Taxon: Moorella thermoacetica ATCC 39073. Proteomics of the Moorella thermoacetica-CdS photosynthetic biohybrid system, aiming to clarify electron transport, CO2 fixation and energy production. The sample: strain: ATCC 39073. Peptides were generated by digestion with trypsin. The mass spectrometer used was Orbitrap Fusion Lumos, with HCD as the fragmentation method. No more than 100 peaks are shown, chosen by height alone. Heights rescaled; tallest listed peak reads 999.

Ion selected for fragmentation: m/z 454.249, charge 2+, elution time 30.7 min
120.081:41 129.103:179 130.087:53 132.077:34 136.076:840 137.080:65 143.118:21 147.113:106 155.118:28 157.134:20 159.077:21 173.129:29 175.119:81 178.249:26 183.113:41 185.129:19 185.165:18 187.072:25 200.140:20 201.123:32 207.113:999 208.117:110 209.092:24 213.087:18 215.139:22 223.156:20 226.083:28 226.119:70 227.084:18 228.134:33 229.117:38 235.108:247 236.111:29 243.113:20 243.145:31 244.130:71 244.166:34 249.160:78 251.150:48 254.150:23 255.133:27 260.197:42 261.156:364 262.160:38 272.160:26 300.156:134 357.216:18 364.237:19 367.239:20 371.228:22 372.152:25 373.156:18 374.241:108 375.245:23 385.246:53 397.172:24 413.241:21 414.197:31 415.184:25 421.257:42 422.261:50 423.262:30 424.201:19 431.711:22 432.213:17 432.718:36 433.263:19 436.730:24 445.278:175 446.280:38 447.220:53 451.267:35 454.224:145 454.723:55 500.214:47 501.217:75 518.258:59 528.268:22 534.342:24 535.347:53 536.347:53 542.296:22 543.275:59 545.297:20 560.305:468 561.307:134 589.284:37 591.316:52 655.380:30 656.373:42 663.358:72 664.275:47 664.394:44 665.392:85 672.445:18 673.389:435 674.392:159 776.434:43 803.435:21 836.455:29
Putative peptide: AYLN[Deamidated]AINK, 99%
Calculated monoisotopic mass: 906.4811 Da
Explained intensity: 68%
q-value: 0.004
Neutral mass: 906.483 Da
Peak labels: y1 (147.113), y2 (261.156), y3 (374.241), y4 (445.278), y5 (560.305), y6 (673.389), y7 (836.455), b2 (235.108), y1-H2O (129.103), y1-NH3 (130.087), y2-H2O (243.145), y2-NH3 (244.130), y3-NH3 (357.216), y5-NH3 (543.275), a2 (207.113), AI-CO internal (157.134), N[Deamidated]A-CO internal (159.077), AI internal (185.129), N[Deamidated]A internal (187.072), IN-CO internal (200.140), LN[Deamidated]-CO internal (201.123), IN internal (228.134), LN[Deamidated] internal (229.117), LN[Deamidated]A internal (300.156), LN[Deamidated]AI internal (413.241), N[Deamidated]AIN internal (414.197), imm(Y) (136.076), imm(Y) isotope (137.080), a2 isotope (208.117), b2 isotope (236.111), y2 isotope (262.160), y3 isotope (375.245), y4 isotope (446.280), y5 isotope (561.307), y6 isotope (674.392)